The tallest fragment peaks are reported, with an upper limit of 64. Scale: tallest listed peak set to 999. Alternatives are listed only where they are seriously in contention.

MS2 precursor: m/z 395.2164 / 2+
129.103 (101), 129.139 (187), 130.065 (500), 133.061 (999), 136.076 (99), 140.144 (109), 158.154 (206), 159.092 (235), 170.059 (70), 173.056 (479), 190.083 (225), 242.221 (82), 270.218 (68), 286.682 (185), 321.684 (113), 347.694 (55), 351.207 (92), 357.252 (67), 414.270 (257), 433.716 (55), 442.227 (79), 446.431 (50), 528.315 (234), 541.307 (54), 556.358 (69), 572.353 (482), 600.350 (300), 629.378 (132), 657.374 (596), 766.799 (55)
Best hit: unassigned
Observed mass: 788.418 Da

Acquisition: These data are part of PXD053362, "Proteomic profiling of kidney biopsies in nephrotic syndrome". Taxon: Homo sapiens. The sample: material: laser-microdissected kidney biopsy tissue (FFPE); clinical group: idiopathic nephrotic syndrome. Digestion: trypsin. Setup: Orbitrap Exploris 480, HCD.